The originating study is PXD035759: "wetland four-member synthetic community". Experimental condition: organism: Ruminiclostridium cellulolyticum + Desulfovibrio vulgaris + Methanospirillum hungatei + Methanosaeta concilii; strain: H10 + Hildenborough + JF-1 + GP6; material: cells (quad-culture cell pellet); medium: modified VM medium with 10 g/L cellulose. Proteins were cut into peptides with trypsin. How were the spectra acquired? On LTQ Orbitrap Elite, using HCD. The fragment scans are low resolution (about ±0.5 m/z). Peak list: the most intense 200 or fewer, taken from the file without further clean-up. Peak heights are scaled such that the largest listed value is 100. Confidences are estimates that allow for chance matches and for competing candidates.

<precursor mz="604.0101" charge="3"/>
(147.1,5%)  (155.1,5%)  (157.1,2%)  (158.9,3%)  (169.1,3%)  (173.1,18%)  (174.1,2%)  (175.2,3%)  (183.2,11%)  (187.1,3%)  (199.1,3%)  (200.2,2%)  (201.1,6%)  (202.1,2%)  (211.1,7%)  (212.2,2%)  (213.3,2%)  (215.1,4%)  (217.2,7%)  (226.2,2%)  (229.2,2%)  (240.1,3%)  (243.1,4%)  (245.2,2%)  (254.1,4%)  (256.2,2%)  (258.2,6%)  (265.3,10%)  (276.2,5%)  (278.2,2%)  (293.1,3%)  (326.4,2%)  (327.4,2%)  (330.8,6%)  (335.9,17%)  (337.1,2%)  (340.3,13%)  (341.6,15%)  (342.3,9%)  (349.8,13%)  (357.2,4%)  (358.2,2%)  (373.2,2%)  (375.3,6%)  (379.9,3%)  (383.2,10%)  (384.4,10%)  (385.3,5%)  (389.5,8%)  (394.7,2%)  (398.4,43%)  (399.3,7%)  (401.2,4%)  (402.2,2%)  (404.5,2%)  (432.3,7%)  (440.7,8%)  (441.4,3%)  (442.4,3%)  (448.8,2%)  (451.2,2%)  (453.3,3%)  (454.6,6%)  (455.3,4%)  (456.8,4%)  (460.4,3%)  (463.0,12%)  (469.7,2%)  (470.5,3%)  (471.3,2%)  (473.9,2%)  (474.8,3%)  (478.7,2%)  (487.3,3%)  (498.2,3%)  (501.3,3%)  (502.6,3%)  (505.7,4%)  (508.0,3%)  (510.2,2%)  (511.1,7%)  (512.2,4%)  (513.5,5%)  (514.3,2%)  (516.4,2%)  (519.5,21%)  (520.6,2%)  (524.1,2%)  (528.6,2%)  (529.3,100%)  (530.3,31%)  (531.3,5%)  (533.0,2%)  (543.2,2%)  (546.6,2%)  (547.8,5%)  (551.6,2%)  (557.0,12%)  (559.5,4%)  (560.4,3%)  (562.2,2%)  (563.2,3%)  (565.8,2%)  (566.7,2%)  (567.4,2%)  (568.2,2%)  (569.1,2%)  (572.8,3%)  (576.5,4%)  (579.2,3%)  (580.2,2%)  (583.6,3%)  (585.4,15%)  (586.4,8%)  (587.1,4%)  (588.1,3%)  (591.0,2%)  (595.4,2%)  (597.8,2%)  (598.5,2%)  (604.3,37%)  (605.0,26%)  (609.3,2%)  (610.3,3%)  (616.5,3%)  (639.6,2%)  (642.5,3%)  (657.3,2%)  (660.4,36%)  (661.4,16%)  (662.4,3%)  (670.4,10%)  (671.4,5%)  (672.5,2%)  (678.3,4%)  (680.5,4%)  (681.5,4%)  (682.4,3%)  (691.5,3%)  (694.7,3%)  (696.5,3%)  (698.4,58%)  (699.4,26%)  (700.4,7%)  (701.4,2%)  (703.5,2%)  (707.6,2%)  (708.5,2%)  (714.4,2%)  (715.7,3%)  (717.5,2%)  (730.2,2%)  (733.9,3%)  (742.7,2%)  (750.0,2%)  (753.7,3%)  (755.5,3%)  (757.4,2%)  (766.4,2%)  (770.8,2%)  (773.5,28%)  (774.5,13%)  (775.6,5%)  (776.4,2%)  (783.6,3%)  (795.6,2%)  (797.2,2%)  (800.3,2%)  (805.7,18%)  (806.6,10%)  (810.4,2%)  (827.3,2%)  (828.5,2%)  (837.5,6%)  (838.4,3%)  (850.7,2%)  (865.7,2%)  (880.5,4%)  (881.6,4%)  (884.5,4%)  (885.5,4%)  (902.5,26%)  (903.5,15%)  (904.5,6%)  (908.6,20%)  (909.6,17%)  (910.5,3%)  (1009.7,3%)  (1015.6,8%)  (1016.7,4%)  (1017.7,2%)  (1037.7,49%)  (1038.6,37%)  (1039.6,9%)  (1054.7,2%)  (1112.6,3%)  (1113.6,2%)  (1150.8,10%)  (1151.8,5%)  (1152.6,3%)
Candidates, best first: {"TVLRDIPLEIMPGVEK": "99%"}
Mods: none
Chemical formula: C81H140N20O24S
Intensity explained: 51%
Bonds covered: 12 of 15
Source protein: Phospho-2-dehydro-3-deoxyheptonate aldolase (Ccel_2880, B8I874)
Residues: 46-61
Taxon: Ruminiclostridium cellulolyticum
Neutral mass: 1809.008 Da
Annotation:
| m/z | ion |
|---|---|
| 147.1 | y1 |
| 173.1 | a2 |
| 183.2 | b2-H2O |
| 201.1 | b2 |
| 265.3 | y5++ |
| 276.2 | y2 |
| 349.8 | b6++ |
| 375.3 | y3 |
| 398.4 | b7++ |
| 432.3 | y4 |
| 519.5 | b9++ |
| 529.3 | y5 |
| 530.3 | y5 13C |
| 557.0 | y10++ |
| 585.4 | b5 |
| 586.4 | b5 13C |
| 660.4 | y6 |
| 661.4 | y6 13C |
| 670.4 | a6 |
| 698.4 | b6 |
| 699.4 | b6 13C |
| 773.5 | y7 |
| 774.5 | y7 13C |
| 795.6 | b7 |
| 805.7 | y14++ |
| 902.5 | y8 |
| 903.5 | y8 13C |
| 908.6 | b8 |
| 1015.6 | y9 |
| 1016.7 | y9 13C |
| 1037.7 | b9 |
| 1038.6 | b9 13C |
| 1150.8 | b10 |
| 1151.8 | b10 13C |